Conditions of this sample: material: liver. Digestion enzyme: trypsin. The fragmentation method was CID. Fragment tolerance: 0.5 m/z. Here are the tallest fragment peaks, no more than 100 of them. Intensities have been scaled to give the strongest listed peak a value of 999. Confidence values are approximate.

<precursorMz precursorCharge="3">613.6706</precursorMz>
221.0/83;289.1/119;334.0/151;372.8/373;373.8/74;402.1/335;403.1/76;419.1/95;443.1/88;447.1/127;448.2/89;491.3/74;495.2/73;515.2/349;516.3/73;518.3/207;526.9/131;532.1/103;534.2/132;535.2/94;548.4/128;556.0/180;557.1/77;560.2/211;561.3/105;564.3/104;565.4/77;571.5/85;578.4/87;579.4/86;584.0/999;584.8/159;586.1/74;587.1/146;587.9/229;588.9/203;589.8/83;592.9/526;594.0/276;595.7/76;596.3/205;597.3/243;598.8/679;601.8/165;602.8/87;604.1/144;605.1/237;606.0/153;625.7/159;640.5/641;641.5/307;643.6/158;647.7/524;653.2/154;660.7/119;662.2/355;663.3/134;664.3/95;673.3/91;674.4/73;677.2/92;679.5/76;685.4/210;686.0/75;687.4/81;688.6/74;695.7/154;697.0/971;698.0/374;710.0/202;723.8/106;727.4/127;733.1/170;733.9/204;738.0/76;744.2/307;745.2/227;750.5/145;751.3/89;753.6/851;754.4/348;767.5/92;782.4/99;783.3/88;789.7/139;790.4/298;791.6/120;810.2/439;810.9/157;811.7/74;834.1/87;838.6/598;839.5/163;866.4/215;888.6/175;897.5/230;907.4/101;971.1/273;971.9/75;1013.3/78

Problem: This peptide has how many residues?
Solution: 15 residues long.

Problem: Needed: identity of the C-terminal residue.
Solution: Lysine [K].

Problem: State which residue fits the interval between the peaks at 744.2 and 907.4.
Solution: The separation is 163.2, consistent with tyrosine (Y) at residue mass 163.1.

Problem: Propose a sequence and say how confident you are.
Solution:
1. YGLLILMKYPEIEEK 0.99

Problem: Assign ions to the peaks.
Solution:
| m/z | ion |
|---|---|
| 584.0 | y9(2+) |
| 697.0 | y11(2+) |
| 753.6 | y12(2+) |
| 640.5 | y10(2+) |
| 838.6 | y14(2+) |
| 810.2 | y13(2+) |
| 372.8 | y6(2+) |
| 744.2 | y6 |
| 560.2 | b5 |
| 518.3 | y4 or y8(2+) |
| 548.4 | b9(2+) |
| 561.3 | b5 iso1 |
| 907.4 | y7 |
| 782.4 | b13(2+) |
| 673.3 | b6 |
| 221.0 | b2 |

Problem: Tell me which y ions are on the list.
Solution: y6, y7, y9, y10, y11, y12, y13 and y14.

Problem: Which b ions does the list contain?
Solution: b2, b5, b6, b9 and b13.